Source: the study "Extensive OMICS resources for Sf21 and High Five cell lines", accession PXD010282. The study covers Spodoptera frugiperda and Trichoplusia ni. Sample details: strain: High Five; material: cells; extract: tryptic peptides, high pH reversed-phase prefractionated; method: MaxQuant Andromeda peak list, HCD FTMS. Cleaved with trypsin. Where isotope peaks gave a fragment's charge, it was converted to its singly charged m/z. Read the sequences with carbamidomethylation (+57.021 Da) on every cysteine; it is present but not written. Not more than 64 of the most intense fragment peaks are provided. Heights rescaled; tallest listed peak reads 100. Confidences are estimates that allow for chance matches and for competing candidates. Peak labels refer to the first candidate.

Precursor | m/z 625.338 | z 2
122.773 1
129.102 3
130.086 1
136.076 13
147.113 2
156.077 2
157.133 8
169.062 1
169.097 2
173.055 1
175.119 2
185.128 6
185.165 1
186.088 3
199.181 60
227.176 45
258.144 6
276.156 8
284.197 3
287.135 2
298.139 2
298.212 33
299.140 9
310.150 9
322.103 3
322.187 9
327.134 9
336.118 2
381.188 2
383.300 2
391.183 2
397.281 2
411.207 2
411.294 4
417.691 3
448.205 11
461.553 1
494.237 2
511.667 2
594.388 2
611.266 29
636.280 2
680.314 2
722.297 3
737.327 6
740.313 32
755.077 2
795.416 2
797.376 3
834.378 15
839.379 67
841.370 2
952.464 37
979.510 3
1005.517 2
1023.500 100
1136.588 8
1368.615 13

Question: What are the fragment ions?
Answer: y1 at 147.11, y2 at 276.16, y3 at 391.18, y4 at 448.21, y5 at 611.27, y6 at 740.31, y7 at 839.38, y8 at 952.46, y9 at 1023.50, y10 at 1136.59, b2 at 227.18, b3 at 298.21, b4 at 411.29, y1-H2O at 129.10, y1-NH3 at 130.09, y2-H2O at 258.14, y6-H2O at 722.30, a2 at 199.18, a4 at 383.30, internal LA-CO at 157.13, internal GD at 173.06, internal LA at 185.13, internal AIV at 284.20, internal YGD at 336.12, internal LAIV at 397.28, imm. Y at 136.08

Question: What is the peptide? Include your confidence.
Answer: LLAIVEYGDEK
Reliability: almost certain, 99%
Alternative assignments: none